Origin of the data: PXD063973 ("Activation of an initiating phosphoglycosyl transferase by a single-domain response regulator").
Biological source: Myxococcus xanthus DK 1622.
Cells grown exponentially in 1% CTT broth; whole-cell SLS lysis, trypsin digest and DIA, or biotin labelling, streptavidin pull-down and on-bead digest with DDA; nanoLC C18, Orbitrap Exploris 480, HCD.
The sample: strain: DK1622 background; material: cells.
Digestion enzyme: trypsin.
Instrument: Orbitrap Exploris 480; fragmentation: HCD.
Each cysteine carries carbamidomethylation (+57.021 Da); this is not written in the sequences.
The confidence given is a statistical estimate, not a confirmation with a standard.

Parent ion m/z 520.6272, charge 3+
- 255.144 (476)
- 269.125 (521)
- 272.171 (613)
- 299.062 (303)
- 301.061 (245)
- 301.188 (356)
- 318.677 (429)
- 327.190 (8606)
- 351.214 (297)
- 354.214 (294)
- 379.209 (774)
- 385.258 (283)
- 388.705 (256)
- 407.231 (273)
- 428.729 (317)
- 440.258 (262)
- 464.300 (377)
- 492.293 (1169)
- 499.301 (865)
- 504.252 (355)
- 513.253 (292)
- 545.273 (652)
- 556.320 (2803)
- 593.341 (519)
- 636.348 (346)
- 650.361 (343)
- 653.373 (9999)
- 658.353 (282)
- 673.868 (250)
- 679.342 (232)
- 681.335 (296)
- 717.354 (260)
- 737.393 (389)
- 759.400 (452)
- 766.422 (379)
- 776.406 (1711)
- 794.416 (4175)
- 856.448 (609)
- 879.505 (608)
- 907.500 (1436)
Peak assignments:
m/z 255.144: y2-NH3
m/z 269.125: PGN internal
m/z 272.171: y2
m/z 318.677: y6-NH3²⁺
m/z 327.190: y6²⁺
m/z 351.214: a4
m/z 379.209: b4
m/z 385.258: y3
m/z 388.705: b9-H2O²⁺
m/z 464.300: a5
m/z 492.293: b5
m/z 499.301: y4
m/z 556.320: y5
m/z 593.341: b6
m/z 636.348: y6-NH3
m/z 650.361: b7
m/z 653.373: y6
m/z 737.393: b8
m/z 766.422: a9
m/z 776.406: b9-H2O
m/z 794.416: b9
m/z 879.505: a10
m/z 907.500: b10
Interpretation: GLAHITGSGIPGNLPR (0.99)
Modifications: none; Molecular formula: C68H114N22O20; Error: +1.2 ppm; Share of listed intensity explained: 87%; Cleavages seen: 11 of 15; Source protein: Phosphoribosylformylglycinamidine cyclo-ligase (purM, Q1D8V5); Neutral mass: 1558.860 Da; Stretches of unproven order: G1-H4, P15-R16